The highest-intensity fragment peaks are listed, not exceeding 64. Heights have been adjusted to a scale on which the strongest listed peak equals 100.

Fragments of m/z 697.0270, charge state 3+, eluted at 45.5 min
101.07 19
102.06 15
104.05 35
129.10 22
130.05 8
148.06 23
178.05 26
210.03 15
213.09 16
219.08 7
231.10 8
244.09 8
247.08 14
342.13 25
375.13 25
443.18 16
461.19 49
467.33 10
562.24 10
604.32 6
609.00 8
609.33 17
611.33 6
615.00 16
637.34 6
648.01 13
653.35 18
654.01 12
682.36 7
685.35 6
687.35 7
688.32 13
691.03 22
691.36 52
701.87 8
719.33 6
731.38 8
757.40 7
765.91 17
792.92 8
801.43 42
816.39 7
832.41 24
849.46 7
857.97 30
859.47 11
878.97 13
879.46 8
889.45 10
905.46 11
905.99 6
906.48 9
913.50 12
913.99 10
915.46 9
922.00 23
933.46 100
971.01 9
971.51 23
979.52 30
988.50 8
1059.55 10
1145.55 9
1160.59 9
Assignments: 148.06 = y1+ +E, 731.38 = y6+, 859.47 = y7+ +K, 988.50 = y8+ +E, 1059.55 = y9+ +A, 1160.59 = y10+ +T, 637.34 = y11++ +L, 701.87 = y12++ +E, 765.91 = y13++ +K, 801.43 = y14++ +A, 857.97 = y15++ +L, 922.00 = y16++ +Q, 615.00 = y16+++, 979.52 = y17++ +D, 653.35 = y17+++, 247.08 = b2+ +MD, 375.13 = b3+ +Q, 687.35 = b6+ +LAK, 816.39 = b7+ +E, 878.97 = b15++, 971.51 = b17++ +GQ, 130.05 = y1-H2O+, 757.40 = y13-NH3++, 792.92 = y14-NH3++, 849.46 = y15-NH3++, 913.50 = y16-NH3++, 971.01 = y17-NH3++, 219.08 = a2+, 691.03 = parent-H2O+++, 691.36 = parent-NH3+++, 244.09 = internal DQ, 101.07 = imm. Q, 102.06 = imm. E, 104.05 = imm. M
Assignment: MDQLAKELTAEKRLEGQE
Probability correct: 99%
Mods: none | Molecular formula: C87H149N25O32S | Bond coverage: 14 of 17 | Species: Homo sapiens | Order taken from the database: R13-E15, G16-Q17

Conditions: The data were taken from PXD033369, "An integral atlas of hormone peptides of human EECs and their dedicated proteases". The origin of the sample is Homo sapiens. Sample details: genotype: wild type. The peptides went into the measurement without being digested by a protease. Instrument: Orbitrap Exploris 480.